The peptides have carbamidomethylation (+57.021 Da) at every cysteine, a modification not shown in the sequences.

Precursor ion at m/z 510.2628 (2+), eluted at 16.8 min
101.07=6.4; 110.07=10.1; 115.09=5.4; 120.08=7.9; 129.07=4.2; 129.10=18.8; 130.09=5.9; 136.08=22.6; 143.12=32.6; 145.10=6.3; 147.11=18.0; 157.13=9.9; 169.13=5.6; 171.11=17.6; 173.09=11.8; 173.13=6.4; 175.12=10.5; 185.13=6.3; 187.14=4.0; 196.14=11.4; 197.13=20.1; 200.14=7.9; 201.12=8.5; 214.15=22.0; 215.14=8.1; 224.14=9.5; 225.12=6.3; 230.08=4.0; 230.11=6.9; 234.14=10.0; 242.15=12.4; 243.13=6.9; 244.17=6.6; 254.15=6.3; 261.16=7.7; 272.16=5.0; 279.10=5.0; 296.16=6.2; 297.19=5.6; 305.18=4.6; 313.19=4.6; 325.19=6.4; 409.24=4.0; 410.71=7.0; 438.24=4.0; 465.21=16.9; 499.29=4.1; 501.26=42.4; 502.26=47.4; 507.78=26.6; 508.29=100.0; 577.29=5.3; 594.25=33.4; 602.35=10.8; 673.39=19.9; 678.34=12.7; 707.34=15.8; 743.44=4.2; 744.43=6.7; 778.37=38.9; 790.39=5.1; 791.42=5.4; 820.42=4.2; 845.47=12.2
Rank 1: QLALECASK (confidence 99%)
Modifications: only the fixed ones
Mass error: -0.7 ppm
Explained intensity: 33%
Bonds covered: 7 of 8
Protein: Anaerobic ribonucleoside-triphosphate reductase (nrdD, P28903)
Organism: Escherichia coli
Precursor neutral mass: 1018.511 Da
Order not shown by the fragments: Q1-L2
Fragment ions: a1+ = 101.07 | y1-H2O+ = 129.10 | y1-NH3+ = 130.09 | y1+ = 147.11 | a2+ = 214.15 | b2-H2O+ = 224.14 | b2-NH3+ = 225.12 | y2+ = 234.14 | b2+ = 242.15 | b3-NH3+ = 296.16 | y3+ = 305.18 | b3+ = 313.19 | b4-NH3+ = 409.24 | y4+ = 465.21 | p-H2O++ = 501.26 | y5+ = 594.25 | y6+ = 707.34 | y7+ = 778.37

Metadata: The specimen is from Escherichia coli. Conditions of this sample: material: cells; medium: M9 minimal medium with glucose; extract: TCA-acetone protein extract, FASP tryptic digest; treatment: 13C-glucose labelling; dose: 5% 13C atom abundance. Digest: trypsin. Peptides were fragmented with HCD and the spectra were recorded on Orbitrap Fusion.